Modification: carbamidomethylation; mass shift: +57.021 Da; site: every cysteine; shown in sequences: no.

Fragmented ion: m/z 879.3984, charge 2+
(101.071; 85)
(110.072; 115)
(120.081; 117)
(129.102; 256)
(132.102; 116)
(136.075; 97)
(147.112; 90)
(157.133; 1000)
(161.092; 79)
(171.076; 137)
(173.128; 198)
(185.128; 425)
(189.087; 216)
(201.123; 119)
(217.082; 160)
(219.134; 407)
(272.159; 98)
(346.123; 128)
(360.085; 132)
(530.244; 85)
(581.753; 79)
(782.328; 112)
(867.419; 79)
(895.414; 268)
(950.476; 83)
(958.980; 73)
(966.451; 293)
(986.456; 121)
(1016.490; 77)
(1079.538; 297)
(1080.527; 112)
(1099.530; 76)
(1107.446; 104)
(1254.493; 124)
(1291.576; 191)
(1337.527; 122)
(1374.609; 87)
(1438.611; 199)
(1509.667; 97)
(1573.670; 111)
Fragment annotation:
* 132.102 = y1 +I
* 219.134 = y2 +S
* 1573.670 = y14
* 185.128 = b2 +AI
* 272.159 = b3 +S
* 530.244 = b5 +EE
* 895.414 = b8 +LDH
* 966.451 = b9 +A
* 1079.538 = b10 +L
* 1291.576 = b12 +N[-17.0265]D
* 1438.611 = b13 +M[+15.9949]
* 201.123 = y2-H2O
* 1509.667 = y14-CH4SO
* 1374.609 = b13-CH4SO
* 157.133 = a2
* 867.419 = a8
* 161.092 = int TS-CO
* 171.076 = int TS-H2O
* 189.087 = int TS
* 217.082 = int SE
* 346.123 = int SEE
* 360.085 = int N[-17.0265]DM[+15.9949]
* 110.072 = immonium H
Interpretation: AISEELDHALN[-17.0265]DM[+15.9949]TSI - moderate

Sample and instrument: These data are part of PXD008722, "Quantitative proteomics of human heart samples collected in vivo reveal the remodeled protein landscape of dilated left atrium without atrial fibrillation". The biological material was derived from Homo sapiens. Conditions of this sample: material: right atrium biopsy; clinical group: mitral valve regurgitation; fraction: 7. The proteins were cleaved with trypsin. MS instrument: Q Exactive | fragmentation: HCD.